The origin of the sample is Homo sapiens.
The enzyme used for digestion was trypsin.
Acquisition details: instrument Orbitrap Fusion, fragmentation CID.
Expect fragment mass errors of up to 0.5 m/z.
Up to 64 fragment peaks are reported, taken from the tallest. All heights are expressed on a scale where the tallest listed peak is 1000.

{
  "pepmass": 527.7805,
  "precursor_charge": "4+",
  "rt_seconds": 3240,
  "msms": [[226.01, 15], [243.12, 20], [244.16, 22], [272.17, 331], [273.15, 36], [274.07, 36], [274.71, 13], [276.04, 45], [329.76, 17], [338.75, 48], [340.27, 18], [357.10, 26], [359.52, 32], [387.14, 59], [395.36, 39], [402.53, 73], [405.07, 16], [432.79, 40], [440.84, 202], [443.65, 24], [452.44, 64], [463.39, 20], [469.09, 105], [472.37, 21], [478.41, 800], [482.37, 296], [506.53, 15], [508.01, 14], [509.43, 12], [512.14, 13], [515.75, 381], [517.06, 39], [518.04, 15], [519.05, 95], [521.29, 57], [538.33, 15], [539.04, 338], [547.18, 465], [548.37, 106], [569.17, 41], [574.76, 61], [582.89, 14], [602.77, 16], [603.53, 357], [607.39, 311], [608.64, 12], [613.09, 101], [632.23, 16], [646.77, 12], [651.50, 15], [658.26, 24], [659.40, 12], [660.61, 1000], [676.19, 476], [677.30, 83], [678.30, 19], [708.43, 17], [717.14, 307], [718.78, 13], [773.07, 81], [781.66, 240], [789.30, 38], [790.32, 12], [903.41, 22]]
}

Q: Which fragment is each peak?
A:
272.17 y2 +PR
387.14 y3 +D
547.18 y4 +C[Carbamidomethyl]
676.19 y5 +E
338.75 y5++
789.30 y6 +L
395.36 y6++
903.41 y7 +N
432.79 b6++
482.37 b7++ +V
539.04 b8++ +I
660.61 b10++ +EN
717.14 b11++ +L
781.66 b12++ +E
658.26 y5-H2O
603.53 b9++ or y15+++
548.37 y4 M+1
659.40 y5-H2O M+1
677.30 y5 M+1
790.32 y6 M+1

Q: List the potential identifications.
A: [TMT6plex]-AHLLAEVIENLEC[Carbamidomethyl]DPR - near certain, 99%